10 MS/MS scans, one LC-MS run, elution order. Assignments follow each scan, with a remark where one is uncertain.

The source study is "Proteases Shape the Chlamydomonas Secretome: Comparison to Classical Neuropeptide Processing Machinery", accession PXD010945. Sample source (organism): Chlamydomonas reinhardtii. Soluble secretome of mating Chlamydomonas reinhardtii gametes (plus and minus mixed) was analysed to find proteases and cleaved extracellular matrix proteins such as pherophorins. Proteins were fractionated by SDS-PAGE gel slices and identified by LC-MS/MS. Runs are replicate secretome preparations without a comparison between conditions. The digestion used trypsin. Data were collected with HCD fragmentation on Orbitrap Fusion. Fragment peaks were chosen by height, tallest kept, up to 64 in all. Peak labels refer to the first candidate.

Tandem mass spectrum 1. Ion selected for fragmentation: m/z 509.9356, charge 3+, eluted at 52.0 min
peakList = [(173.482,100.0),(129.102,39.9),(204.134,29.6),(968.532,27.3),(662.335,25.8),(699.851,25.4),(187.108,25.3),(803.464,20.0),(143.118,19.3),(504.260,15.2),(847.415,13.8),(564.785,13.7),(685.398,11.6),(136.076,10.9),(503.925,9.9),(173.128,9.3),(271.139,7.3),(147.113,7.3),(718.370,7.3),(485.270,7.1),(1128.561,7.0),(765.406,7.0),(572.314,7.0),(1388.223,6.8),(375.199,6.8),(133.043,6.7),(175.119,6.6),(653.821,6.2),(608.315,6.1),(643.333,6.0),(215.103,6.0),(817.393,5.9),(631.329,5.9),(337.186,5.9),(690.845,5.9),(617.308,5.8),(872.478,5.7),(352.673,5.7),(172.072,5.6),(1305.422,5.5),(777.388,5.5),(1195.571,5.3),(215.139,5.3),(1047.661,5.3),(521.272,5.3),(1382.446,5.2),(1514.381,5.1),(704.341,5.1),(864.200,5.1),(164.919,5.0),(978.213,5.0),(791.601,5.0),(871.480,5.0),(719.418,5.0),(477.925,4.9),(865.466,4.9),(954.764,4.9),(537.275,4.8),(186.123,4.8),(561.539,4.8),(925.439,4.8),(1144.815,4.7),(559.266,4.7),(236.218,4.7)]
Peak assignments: 147.113 y1+ +K | 204.134 y2+ +G | 572.314 y5+ +RPD | 685.398 y6+ +L | 871.480 y7+ +W | 968.532 y8+ +P | 1128.561 y9+ +C[+57.0215] | 564.785 y9++ | 699.851 y12++ +NGV | 559.266 b5+ | 662.335 b11++ | 690.845 b12++ +G | 129.102 y1-H2O+ | 186.123 y2-H2O+ | 187.108 y2-NH3+ | 653.821 b11-NH3++ | 503.925 precursor-NH3+++ | 271.139 NGV internal | 765.406 PWLRPD internal | 133.043 C(cam) immonium | 504.260 precursor-NH3+++ M+1 | 872.478 y7+ M+1
Suggested sequence: KNGVC[+57.0215]PWLRPDGK selected as M+1 - high, 99%
Molecular formula: C67H107N21O18S
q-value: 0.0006
Neutral mass: 1526.785 Da (M+1 peak)

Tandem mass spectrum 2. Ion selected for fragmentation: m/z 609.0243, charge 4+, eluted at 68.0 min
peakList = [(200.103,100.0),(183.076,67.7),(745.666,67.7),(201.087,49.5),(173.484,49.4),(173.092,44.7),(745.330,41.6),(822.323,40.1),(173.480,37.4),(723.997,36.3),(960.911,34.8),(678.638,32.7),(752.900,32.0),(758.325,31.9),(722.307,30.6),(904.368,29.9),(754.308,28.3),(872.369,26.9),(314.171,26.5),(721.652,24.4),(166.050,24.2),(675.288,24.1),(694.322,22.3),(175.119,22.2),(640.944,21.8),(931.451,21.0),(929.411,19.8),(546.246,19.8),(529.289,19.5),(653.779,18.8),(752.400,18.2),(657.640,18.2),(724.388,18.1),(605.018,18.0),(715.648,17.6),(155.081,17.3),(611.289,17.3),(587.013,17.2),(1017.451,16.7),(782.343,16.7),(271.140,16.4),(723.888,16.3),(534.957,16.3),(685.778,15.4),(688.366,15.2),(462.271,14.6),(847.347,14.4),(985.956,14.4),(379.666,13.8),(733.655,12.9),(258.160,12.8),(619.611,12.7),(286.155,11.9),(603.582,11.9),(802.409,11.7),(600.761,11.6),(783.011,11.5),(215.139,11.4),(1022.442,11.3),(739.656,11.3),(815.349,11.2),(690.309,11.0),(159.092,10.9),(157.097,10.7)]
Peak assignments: 175.119 y1+ +R | 822.323 y6+ | 1022.442 y8+ +SI | 685.778 y12++ | 754.308 y13++ +H | 847.347 y14++ +W | 904.368 y15++ +N | 960.911 y16++ +L | 640.944 y16+++ | 1017.451 y17++ +L | 678.638 y17+++ | 721.652 y18+++ +E | 745.330 y19+++ +A | 200.103 b2+ +AQ | 271.140 b3+ +A | 653.779 y12-CH4SO++ | 722.307 y13-CH4SO++ | 815.349 y14-CH4SO++ | 872.369 y15-CH4SO++ | 183.076 b2-NH3+ | 314.171 AEL internal | 159.092 W immonium | 745.666 y19+++ M+1
Suggested sequence: AQAELLNWHGSGM[+15.9949]SIMEM[+31.9898]SHR - low, 50%; else AQAELLNWHGSGM[+15.9949]SIM[+31.9898]EMSHR - very low, 20%; else AQAELLNWHGSGMSIM[+31.9898]EM[+15.9949]SHR - very low, 15%
Neutral mass: 2432.068 Da

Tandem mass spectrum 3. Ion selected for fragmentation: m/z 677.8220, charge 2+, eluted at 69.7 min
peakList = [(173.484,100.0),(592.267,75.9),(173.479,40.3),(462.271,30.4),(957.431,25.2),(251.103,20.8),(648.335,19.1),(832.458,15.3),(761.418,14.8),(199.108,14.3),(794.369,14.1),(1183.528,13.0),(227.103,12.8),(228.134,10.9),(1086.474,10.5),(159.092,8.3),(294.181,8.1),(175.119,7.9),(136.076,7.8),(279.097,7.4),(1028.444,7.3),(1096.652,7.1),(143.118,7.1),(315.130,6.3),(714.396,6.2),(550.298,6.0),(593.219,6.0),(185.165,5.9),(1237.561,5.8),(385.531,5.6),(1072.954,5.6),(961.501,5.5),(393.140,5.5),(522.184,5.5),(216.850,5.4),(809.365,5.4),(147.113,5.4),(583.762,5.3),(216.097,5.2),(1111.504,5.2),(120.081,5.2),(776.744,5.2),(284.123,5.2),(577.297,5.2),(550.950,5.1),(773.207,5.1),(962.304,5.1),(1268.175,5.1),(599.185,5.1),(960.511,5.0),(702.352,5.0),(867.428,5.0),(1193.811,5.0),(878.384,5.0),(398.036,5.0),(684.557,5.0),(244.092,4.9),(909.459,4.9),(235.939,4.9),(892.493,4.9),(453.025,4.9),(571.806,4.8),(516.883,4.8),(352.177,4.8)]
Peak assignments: 147.113 y1+ +K | 294.181 y2+ +F | 462.271 y4+ +PA | 577.297 y5+ +D | 648.335 y6+ +A | 761.418 y7+ +I | 832.458 y8+ +A | 961.501 y9+ +E | 279.097 b2+ +DY | 393.140 b3+ +N | 522.184 b4+ +E | 593.219 b5+ +A | 251.103 a2+ | 284.123 ADP internal | 315.130 NEA internal | 120.081 F immonium | 136.076 Y immonium
Suggested sequence: DYNEAIADPAFK selected as M+1 - high, 99%
Molecular formula: C61H88N14O21
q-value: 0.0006
Neutral mass: 1353.629 Da (M+1 peak)

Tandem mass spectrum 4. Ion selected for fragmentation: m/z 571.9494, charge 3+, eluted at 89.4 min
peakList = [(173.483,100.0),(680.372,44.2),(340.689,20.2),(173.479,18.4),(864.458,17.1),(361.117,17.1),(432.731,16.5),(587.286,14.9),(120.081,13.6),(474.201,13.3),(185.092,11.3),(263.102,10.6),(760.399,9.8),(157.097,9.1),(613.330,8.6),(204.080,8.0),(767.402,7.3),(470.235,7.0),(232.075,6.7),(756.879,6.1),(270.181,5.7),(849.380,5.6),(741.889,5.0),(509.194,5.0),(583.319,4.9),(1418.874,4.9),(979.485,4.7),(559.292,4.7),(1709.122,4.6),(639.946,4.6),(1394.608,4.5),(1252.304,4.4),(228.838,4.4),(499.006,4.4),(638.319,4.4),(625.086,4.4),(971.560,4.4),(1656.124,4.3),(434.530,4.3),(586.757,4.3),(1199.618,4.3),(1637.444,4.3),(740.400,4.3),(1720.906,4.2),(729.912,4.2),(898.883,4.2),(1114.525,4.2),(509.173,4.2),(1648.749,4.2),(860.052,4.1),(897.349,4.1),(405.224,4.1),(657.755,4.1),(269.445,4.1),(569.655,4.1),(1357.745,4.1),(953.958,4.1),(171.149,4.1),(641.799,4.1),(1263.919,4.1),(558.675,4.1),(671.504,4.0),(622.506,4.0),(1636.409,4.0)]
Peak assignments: 470.235 y4+ | 583.319 y5+ +L | 680.372 y6+ +P | 340.689 y6++ | 767.402 y7+ +S | 864.458 y8+ +P | 432.731 y8++ | 979.485 y9+ +D | 232.075 b2+ +C[+57.0215]A | 361.117 b3+ +E | 474.201 b4+ +L | 587.286 b5+ +L | 849.380 b7+ +FD | 204.080 a2+ | 559.292 a5+ | 405.224 PLGH internal | 120.081 F immonium
Suggested sequence: C[+57.0215]AELLFDPSPLGHEK selected as M+1 - high, 99%
Molecular formula: C76H117N19O24S
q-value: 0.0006
Neutral mass: 1712.826 Da (M+1 peak)

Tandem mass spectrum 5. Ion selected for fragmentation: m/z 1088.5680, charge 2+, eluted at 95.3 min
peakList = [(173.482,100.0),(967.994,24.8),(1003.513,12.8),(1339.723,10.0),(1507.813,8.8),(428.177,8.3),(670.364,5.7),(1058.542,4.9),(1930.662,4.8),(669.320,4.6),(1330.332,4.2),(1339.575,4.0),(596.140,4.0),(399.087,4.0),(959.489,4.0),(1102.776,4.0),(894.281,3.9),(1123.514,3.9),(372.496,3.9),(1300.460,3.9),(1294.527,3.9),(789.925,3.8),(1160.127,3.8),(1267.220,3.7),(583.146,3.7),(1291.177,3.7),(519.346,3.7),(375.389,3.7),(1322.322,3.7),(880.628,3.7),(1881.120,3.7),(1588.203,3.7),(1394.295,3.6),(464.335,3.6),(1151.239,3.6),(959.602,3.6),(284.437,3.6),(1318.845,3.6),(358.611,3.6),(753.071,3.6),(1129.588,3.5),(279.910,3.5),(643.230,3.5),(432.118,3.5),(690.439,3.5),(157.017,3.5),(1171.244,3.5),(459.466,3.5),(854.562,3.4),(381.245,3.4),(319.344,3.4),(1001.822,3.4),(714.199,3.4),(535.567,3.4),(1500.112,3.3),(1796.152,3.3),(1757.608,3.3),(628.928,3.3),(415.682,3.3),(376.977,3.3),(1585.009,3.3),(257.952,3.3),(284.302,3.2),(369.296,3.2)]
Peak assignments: 1058.542 y9+ | 1129.588 y10+ +A | 1339.723 y12+ +PL | 670.364 y12++ | 1507.813 y14+ +PA | 789.925 y15++ +A | 967.994 y19++ | 1003.513 y20++ +A | 669.320 b8+ | 959.489 y19-NH3++ | 428.177 PSN[+0.9840]GA internal
Suggested sequence: AVAPSN[+0.9840]GAPAPLAQVEEVDIAR - medium, 80%
Neutral mass: 2175.121 Da

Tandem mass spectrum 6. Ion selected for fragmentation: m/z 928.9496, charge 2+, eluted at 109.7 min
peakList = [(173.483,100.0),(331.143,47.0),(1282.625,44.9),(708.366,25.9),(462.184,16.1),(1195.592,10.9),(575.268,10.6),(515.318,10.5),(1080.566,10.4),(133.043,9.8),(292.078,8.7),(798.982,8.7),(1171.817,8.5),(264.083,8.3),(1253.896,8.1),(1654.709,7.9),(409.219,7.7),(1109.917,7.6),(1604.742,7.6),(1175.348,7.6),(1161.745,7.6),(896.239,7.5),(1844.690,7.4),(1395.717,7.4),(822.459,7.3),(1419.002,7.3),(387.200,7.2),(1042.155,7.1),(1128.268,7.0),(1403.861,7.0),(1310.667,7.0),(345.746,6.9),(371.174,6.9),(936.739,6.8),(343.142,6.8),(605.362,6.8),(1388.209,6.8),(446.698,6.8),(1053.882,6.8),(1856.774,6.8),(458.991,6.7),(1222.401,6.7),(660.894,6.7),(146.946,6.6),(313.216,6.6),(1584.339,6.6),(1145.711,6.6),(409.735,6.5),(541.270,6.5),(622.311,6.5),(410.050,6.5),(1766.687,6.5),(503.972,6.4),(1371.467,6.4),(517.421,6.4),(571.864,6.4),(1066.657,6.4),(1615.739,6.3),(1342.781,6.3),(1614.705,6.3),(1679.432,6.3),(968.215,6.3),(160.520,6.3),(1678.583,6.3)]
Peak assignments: 409.219 y3+ +FSR | 708.366 y6+ +GEI | 1080.566 y10+ | 1195.592 y11+ +N[+0.9840] | 1282.625 y12+ +S | 1395.717 y13+ +I | 331.143 b3+ +AVC[+57.0215] | 462.184 b4+ +M | 575.268 b5+ +I | 133.043 C(cam) immonium
Suggested sequence: AVC[+57.0215]MISN[+0.9840]STAIGEIFSR - fairly high, 90%
Molecular formula: C78H129N21O27S2
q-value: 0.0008
Neutral mass: 1855.885 Da

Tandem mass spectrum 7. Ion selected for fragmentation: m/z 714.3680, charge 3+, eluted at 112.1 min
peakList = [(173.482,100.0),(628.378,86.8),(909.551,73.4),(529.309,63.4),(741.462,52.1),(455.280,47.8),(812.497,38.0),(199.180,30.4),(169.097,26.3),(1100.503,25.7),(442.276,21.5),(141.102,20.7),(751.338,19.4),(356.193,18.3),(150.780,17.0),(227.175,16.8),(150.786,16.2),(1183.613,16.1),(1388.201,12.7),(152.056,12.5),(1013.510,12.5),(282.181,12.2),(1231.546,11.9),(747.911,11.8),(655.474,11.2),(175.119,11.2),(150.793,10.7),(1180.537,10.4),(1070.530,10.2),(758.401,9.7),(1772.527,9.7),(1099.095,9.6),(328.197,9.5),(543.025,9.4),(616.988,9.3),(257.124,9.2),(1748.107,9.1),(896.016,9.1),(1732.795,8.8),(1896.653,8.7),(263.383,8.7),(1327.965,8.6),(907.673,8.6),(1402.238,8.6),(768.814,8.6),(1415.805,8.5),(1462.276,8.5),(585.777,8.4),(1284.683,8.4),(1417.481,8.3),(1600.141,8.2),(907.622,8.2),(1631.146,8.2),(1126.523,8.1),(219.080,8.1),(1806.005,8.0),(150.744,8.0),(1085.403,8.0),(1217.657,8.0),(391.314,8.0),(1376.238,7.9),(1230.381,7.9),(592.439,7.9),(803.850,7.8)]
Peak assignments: 175.119 y1+ +R | 442.276 y4+ +PAV | 529.309 y5+ +S | 628.378 y6+ +V | 741.462 y7+ +I | 812.497 y8+ +A | 909.551 y9+ +P | 455.280 y9++ | 257.124 b4+ | 356.193 b5+ +V | 1100.503 b12+ | 1231.546 b13+ +M | 328.197 y3-NH3+ | 141.102 PA-CO internal | 169.097 PA internal | 282.181 PAI internal
Suggested sequence: GAAGVLEC[+57.0215]VAGDMPAIVSPAVR selected as M+1 - fairly high, 90%
Molecular formula: C91H154N26O29S2
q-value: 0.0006
Neutral mass: 2140.082 Da (M+1 peak)

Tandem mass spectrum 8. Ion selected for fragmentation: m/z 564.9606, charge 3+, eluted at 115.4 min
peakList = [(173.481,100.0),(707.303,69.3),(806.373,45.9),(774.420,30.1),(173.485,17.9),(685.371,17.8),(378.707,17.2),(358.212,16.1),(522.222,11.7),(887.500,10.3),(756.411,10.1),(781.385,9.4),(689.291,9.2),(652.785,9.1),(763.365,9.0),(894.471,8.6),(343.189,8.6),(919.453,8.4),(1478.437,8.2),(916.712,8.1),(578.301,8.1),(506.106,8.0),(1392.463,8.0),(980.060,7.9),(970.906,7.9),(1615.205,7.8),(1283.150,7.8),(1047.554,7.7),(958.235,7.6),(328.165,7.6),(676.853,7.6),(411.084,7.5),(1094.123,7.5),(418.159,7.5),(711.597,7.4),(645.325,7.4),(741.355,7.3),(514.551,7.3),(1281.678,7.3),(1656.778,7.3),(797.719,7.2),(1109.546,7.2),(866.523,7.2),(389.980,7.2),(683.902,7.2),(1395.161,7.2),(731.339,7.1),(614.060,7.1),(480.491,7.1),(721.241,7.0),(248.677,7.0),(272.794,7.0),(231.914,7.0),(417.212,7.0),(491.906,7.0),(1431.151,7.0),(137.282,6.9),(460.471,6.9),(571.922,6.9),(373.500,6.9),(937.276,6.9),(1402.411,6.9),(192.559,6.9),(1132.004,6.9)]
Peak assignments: 522.222 y4+ | 707.303 y6+ +GQ | 806.373 y7+ +V | 919.453 y8+ +I | 358.212 b3+ +PIF | 774.420 b7+ | 887.500 b8+ +I | 689.291 y6-H2O+ | 685.371 b6-H2O+ | 756.411 b7-H2O+ | 417.212 PFTA internal
Suggested sequence: PIFPFTAIVGQDEMK - fairly high, 90%
Molecular formula: C79H121N17O22S
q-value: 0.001
Neutral mass: 1691.860 Da

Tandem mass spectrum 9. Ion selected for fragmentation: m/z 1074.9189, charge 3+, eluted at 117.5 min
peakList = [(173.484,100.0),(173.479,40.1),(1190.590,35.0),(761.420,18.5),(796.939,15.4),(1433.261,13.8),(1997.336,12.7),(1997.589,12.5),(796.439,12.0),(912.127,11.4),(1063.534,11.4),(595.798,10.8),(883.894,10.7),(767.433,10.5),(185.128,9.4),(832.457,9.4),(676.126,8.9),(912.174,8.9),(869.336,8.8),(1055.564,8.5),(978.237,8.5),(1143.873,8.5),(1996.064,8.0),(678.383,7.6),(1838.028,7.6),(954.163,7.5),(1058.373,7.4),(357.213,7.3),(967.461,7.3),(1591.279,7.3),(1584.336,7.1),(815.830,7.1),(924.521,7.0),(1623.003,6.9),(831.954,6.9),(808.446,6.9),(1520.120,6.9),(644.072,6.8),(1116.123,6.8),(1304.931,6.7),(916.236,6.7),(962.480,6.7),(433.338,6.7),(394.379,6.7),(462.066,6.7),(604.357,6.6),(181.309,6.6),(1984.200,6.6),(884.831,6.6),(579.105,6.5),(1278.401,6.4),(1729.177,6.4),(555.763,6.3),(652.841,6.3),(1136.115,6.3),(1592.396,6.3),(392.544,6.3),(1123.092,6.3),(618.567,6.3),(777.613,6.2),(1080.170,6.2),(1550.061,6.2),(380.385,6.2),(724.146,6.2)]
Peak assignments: 1190.590 y13+ | 595.798 y13++ | 185.128 b2+ +LA | 357.213 b4+ +AT | 767.433 b8+ | 1055.564 y23-H2O++ | 678.383 b7-H2O+
Suggested sequence: LAATPELAGLVGAEQVAALAALPAGAAGQDHPAAK selected as M+2 - low, 60%
Neutral mass: 3221.735 Da (M+2 peak)

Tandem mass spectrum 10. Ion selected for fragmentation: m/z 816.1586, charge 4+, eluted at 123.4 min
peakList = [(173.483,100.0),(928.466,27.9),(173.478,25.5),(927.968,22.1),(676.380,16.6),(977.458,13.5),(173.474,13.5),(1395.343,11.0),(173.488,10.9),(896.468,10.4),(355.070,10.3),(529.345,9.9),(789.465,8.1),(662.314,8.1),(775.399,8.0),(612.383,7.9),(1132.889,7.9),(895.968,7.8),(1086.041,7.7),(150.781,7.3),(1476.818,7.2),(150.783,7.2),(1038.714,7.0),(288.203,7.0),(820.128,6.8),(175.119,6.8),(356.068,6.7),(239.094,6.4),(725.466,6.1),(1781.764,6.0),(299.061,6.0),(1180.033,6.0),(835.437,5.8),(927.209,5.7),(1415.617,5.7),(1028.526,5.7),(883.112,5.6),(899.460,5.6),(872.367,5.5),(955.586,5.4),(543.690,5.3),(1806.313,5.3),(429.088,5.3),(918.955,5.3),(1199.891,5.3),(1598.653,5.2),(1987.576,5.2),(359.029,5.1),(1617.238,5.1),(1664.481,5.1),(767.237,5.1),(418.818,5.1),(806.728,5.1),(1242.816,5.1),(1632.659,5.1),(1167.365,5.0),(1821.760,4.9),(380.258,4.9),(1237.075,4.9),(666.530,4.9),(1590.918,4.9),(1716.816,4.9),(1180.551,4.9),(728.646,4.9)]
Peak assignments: 175.119 y1+ +R | 288.203 y2+ +L | 529.345 y4+ +QL | 676.380 y5+ +M[+15.9949] | 789.465 y6+ +I | 899.460 y15++ | 927.968 y16++ +G | 662.314 b6+ | 775.399 b7+ +I | 977.458 b9+ +SD | 612.383 y5-CH4SO+ | 725.466 y6-CH4SO+ | 895.968 y16-CH4SO++ | 918.955 y16-H2O++ | 896.468 y16-CH4SO++ M+1 | 928.466 y16++ M+1
Suggested sequence: KAFDEAISDLDSLGEDSYKDSALIM[+15.9949]QLLR selected as M+2 - fairly high, 90%
Molecular formula: C141H227N35O51S
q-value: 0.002
Neutral mass: 3260.605 Da (M+2 peak)